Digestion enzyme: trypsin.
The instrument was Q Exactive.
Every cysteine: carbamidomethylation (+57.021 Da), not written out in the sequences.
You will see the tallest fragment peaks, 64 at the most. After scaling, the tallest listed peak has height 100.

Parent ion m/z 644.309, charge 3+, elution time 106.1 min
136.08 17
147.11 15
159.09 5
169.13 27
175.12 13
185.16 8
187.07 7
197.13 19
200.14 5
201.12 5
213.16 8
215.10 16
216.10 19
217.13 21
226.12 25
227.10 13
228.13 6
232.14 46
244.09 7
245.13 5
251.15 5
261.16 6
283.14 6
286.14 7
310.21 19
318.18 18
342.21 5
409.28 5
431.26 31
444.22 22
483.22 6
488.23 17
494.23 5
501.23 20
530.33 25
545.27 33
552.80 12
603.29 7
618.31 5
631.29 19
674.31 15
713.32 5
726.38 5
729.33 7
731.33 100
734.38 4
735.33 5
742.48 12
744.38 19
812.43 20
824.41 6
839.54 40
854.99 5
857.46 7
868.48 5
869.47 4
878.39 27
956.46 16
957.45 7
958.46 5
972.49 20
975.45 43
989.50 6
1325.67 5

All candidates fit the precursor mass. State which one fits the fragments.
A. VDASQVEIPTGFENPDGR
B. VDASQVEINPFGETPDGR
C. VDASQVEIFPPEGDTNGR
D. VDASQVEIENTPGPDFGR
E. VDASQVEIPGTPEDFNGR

Option: B; peptide: VDASQVEINPFGETPDGR. Ion matches (b and y): 7 for A, 14 for B, 7 for C, 7 for D and 6 for E.

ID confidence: almost certain, 99%
Peak identities: y1 at 175.12; int DA at 187.07; int QV-CO at 200.14; b2 at 215.10; int SQ at 216.10; int PF-CO at 217.13; int QV at 228.13; y2 at 232.14; int PF at 245.13; b3 at 286.14; y4 at 444.22; b5-H2O at 483.22; y9^2+ at 488.23; b5 at 501.23; y5 at 545.27; y6 at 674.31; y7-H2O at 713.32; b7 at 729.33; y7 at 731.33; b8-H2O at 824.41; y8 at 878.39; b9 at 956.46; y9-H2O at 957.45; y9 at 975.45